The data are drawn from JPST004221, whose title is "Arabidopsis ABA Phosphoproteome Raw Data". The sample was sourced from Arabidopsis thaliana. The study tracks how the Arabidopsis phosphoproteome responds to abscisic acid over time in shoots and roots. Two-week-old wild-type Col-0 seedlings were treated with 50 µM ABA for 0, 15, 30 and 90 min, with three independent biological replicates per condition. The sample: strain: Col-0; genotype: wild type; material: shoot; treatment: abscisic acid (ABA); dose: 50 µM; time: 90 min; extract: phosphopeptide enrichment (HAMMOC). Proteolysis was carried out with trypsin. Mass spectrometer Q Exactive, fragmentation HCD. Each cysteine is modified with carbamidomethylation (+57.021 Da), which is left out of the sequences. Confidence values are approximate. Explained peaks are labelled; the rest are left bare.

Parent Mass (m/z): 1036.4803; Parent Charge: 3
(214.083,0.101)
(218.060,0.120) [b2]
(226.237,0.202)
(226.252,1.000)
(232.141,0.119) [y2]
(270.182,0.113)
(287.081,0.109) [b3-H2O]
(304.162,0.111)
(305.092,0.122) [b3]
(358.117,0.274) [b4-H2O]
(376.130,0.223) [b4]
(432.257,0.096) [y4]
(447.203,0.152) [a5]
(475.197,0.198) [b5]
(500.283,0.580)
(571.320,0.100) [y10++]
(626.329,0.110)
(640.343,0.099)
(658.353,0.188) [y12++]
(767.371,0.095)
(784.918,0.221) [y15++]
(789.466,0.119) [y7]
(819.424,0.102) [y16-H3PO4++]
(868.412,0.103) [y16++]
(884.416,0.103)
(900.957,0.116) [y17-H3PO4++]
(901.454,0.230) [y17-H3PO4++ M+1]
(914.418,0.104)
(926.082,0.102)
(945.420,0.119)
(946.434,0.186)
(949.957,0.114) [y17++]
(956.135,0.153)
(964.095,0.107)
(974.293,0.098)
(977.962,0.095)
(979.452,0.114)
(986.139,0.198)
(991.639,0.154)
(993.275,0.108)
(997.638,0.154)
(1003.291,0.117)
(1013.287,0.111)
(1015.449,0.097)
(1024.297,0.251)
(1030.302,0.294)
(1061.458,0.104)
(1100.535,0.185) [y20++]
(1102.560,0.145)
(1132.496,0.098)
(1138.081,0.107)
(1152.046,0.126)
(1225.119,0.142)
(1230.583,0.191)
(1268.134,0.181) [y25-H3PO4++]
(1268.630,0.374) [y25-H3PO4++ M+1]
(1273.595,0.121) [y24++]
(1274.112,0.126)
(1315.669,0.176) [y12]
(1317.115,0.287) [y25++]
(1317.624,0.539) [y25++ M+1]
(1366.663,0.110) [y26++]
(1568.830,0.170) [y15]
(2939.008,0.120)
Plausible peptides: {"GCSAVSSSATTTVYS(ph)PGVSSHTNPIFTVGR": 0.90}
Explained intensity: 44%
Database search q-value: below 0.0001
Neutral mass: 3106.419 Da
Residues whose order the peaks leave open: G1-C2, S7-T10, T11-V13, P16-V18, H21-N23, P24-F26, T27-V28, G29-R30